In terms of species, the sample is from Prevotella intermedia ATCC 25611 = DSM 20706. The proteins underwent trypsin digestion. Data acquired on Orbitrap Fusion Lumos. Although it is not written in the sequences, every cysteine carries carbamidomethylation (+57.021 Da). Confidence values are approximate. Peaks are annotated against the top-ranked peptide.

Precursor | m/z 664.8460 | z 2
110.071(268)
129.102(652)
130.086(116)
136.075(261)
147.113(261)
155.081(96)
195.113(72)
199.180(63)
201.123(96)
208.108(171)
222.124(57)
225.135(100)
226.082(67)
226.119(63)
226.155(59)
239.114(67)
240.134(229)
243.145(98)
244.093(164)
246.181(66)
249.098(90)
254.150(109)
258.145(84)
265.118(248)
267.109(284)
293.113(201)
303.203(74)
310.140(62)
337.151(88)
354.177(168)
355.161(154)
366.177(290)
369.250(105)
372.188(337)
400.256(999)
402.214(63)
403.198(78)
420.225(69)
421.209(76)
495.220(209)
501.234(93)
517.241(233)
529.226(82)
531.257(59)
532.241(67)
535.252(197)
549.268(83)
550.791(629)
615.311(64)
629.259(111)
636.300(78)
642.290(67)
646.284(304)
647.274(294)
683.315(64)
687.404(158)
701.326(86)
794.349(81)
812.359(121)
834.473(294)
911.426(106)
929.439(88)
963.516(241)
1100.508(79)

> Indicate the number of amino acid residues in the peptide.
It has 12 residues.

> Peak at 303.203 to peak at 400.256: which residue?
The step is 97.053; proline (P) has residue mass 97.053 and matches it.

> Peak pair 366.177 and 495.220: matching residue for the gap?
A difference of 129.043 is observed; it matches glutamate (E), residue mass 129.043.

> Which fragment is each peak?
147.113 (y1), 246.181 (y2), 303.203 (y3), 400.256 (y4), 687.404 (y7), 834.473 (y8), 963.516 (y9), 550.791 (y10(2+)), 615.311 (y11(2+)), 366.177 (b3), 495.220 (b4), 642.290 (b5), 929.439 (b8), 129.102 (y1-H2O), 130.086 (y1-NH3), 812.359 (b7-H2O), 911.426 (b8-H2O), 201.123 (a2), 254.150 (internal VPG), 110.071 (Imm-H)

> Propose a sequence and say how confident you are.
VEHEFSTVPGVK [very strong, 99%]

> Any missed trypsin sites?
There are none.

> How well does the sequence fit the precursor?
From the calculated m/z, 664.8459, an error of +0.2 ppm follows.

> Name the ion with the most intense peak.
m/z 400.256 is assigned as y4, that is, the last 4 residues (PGVK), charge 1+.

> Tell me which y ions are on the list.
y1, y2, y3, y4, y7, y8, y9, y10 and y11.